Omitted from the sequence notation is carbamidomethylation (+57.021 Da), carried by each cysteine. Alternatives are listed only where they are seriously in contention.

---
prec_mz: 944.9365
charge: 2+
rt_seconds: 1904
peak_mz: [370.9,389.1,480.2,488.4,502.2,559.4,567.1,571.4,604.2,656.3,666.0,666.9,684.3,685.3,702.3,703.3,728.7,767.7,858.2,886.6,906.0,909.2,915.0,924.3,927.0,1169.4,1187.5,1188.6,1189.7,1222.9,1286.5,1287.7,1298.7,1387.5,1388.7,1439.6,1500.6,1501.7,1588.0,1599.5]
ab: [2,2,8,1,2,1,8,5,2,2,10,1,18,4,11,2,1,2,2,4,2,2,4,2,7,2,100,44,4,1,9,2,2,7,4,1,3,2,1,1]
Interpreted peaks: [(604.2, "y5+"), (1187.5, "y9+"), (1286.5, "y10+ +V"), (1387.5, "y11+ +T"), (1500.6, "y12+ +L"), (389.1, "b3+ +ECV"), (502.2, "b4+ +L"), (702.3, "b6+ +TV"), (1169.4, "y9-H2O+"), (684.3, "b6-H2O+"), (1439.6, "b12-H2O+"), (685.3, "b6-H2O+ 13C"), (703.3, "b6+ 13C"), (1188.6, "y9+ 13C"), (1287.7, "y10+ 13C"), (1388.7, "y11+ 13C"), (1501.7, "y12+ 13C")]
Sequence: ECVLTVPCYYTAEQR
Chance of being right: 0.99
Next best: none close
Modifications: only the fixed ones
Share of listed intensity explained: 74%
Cleavages seen: 5 of 14
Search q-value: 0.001
Protein: Heat shock protein, putative (Tb10.389.0880, Q388X2)
Protein positions: 145-159
Observed mass: 1887.858 Da
Order not shown by the fragments: E1-V3, P7-Y10, T11-R15

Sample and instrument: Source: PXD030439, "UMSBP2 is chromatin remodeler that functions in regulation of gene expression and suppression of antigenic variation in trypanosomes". Species sampled: Trypanosoma brucei. Proteins were subjected to digestion with trypsin. Precursors were fragmented using CID; instrument: LTQ Orbitrap. Fragment masses are of low resolution, good to about 0.5 m/z.